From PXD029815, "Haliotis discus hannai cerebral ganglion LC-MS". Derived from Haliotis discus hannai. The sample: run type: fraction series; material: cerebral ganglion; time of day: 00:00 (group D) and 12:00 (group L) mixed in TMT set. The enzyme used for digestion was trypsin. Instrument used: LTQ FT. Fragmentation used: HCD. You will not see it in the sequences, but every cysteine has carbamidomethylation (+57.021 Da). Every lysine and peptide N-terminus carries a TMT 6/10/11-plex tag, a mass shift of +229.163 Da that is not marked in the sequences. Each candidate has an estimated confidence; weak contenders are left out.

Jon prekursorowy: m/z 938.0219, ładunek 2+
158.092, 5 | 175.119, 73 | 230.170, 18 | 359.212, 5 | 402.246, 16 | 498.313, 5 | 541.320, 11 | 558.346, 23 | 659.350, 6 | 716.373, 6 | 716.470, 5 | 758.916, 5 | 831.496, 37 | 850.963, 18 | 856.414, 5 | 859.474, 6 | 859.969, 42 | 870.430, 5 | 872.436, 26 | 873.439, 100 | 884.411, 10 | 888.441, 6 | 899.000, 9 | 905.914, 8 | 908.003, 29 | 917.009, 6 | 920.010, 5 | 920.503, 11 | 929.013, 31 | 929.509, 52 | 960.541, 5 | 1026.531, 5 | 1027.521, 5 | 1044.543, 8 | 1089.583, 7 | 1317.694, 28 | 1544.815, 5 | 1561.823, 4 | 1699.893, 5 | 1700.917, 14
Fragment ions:
y1-NH3+: 158.092
y1+: 175.119
intact tag: 230.170
b1+: 359.212
y4-NH3+: 541.320
y4+: 558.346
b7++: 659.350
b8++: 716.373
b2+: 716.470
y10++: 758.916
b3+: 831.496
b10++: 850.963
precursor-H2O++: 929.013
precursor-NH3++: 929.509
b4+: 960.541
y8-H2O+: 1026.531
y8-NH3+: 1027.521
y8+: 1044.543
b5+: 1089.583
b7+: 1317.694
b9+: 1544.815
b10+: 1700.917
Shortlist:
- EKDEEIDNIRR (very strong)
Elemental formula: C73[13C]8H137N21[15N]2O27
Mass error: +1.6 ppm
Cleavages seen: 9 of 10
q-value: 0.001
Neutral mass: 1874.029 Da